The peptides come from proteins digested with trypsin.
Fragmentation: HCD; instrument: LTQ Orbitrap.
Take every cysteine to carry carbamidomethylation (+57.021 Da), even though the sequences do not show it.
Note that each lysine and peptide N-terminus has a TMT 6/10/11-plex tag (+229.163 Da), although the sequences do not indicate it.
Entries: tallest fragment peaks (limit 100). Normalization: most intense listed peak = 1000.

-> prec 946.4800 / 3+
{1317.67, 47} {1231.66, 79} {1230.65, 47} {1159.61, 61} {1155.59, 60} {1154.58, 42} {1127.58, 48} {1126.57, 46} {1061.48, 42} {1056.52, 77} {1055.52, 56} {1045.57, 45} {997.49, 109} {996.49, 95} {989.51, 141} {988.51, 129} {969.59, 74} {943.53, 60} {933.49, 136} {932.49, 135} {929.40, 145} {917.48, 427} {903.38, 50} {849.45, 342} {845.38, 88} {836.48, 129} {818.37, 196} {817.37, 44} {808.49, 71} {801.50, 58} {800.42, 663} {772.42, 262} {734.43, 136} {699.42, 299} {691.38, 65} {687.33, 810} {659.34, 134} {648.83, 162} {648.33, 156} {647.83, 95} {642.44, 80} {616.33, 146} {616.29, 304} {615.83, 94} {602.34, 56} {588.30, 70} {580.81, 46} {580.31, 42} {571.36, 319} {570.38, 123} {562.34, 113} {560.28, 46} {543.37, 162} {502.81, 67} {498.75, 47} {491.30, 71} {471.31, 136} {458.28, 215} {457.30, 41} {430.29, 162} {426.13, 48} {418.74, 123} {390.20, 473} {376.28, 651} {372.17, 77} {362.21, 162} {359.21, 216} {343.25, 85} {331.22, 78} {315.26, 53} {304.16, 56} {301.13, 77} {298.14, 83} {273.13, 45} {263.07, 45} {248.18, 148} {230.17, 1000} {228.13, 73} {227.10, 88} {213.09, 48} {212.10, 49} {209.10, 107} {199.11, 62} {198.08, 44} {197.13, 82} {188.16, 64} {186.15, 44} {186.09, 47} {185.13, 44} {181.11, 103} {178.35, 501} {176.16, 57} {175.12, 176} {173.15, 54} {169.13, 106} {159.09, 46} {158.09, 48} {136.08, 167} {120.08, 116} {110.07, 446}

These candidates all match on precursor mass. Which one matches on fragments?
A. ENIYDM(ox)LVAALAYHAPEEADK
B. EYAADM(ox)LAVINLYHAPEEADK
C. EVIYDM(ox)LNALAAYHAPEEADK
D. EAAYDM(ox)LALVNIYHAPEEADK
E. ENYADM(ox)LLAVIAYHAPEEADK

Answer: C

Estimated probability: 0.99
Marked peaks: imm H at 110.07, imm Y at 136.08, cleaved tag at 230.17, int. APE at 298.14, a1 at 331.22, b1 at 359.21, int. AYH at 372.17, y1 at 376.28, int. YDM(ox) at 426.13, a2 at 430.29, b2 at 458.28, y2 at 491.30, a3 at 543.37, y3 at 562.34, b3 at 571.36, y4 at 691.38, b4 at 734.43, b5 at 849.45, y6 at 917.48, b6-CH4SO at 932.49, b6-CH4SO iso1 at 933.49, y7 at 988.51, y7 iso1 at 989.51, b6 at 996.49, b6 iso1 at 997.49, b7-CH4SO at 1045.57, b9-CH4SO at 1230.65
Probably mixed in: LQVEHPVTEM(ox)ITGTDLVEWQLR [z=3] - y1 at 175.12, b2 at 471.31, b3 at 570.38, y4 at 602.34, b4 at 699.42, b5 at 836.48, y7 at 943.53, y9 at 1159.61, y11 at 1317.67